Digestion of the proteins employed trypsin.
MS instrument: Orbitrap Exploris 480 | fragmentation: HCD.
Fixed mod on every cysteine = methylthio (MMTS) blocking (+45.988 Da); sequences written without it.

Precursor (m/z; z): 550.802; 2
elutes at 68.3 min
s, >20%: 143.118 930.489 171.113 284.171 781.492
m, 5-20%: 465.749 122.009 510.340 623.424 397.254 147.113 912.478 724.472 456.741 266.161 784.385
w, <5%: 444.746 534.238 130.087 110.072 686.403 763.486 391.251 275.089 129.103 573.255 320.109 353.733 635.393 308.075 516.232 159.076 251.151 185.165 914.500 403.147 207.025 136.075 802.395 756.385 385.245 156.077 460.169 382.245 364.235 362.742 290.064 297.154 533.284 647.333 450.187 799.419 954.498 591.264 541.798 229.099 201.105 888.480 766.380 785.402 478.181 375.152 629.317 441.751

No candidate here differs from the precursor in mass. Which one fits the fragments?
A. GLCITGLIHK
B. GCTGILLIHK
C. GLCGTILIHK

Selected: C, GLCGTILIHK. b and y ions matched: 13 for A, 10 for B and 16 for C.

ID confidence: confident, 99%
Fragment assignments: {"110.072": "immonium H", "129.103": "y1-H2O", "130.087": "y1-NH3", "143.118": "a2", "147.113": "y1", "159.076": "internal GT", "171.113": "b2", "207.025": "internal CG", "251.151": "internal IH", "266.161": "y2-H2O", "284.171": "y2", "290.064": "internal CGT-H2O", "308.075": "internal CGT", "320.109": "b3", "353.733": "y6-H2O 2+", "362.742": "y6 2+", "364.235": "internal LIH", "382.245": "y7-H2O 2+", "385.245": "internal GTIL", "391.251": "y7 2+", "397.254": "y3", "450.187": "a5", "456.741": "y8-H2O 2+", "460.169": "b5-H2O", "465.749": "y8 2+", "478.181": "b5", "510.340": "y4", "541.798": "parent-H2O 2+", "573.255": "b6-H2O", "591.264": "b6", "623.424": "y5", "724.472": "y6", "763.486": "y7-H2O", "781.492": "y7", "799.419": "b8-H2O", "912.478": "y8-H2O", "930.489": "y8", "954.498": "b9"}